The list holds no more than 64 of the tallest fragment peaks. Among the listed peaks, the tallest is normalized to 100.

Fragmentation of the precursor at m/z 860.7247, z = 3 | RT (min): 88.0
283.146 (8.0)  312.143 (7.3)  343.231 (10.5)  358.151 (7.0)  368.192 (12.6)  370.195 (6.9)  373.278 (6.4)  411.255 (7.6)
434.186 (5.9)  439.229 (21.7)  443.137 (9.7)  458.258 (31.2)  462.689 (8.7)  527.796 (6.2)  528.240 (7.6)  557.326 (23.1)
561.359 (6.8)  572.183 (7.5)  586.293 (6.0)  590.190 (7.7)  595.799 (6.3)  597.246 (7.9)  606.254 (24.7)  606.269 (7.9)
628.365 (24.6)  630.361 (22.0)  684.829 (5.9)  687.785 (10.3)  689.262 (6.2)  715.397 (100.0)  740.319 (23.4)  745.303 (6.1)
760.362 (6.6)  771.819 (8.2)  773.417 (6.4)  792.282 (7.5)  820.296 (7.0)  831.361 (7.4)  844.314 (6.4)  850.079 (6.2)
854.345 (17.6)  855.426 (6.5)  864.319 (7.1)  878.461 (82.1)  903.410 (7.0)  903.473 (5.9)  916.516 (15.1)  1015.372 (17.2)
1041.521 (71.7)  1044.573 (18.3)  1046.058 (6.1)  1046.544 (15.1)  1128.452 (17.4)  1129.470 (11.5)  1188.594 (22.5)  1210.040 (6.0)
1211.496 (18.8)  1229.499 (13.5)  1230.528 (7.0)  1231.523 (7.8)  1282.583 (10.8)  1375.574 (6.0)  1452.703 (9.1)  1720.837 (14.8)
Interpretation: GGGPVADDADC[Carbamidomethyl]ITYFYYSAVDPVK
Confidence: firm, 99%
Modifications: carbamidomethylation on C11; Calculated mass: 2579.1526 Da; Intensity explained: 55%; Backbone bonds with an ion: 14 of 23; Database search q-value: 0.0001; Residues the ladder does not order: G1-V5, D7-A9, D10-C11, P22-K24
Assignments: y3 343.231; b5 368.192; b6 439.229; y4 458.258; y5 557.326; y10-17^2 586.293; y6 628.365; y7 715.397; b9 740.319; y8 878.461; b11 1015.372; y9 1041.521; b12 1128.452; y10 1188.594; b13-18 1211.496; b13 1229.499; y12 1452.703

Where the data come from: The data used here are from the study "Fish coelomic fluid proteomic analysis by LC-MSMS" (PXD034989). Digested with trypsin. MS/MS acquired on timsTOF Pro.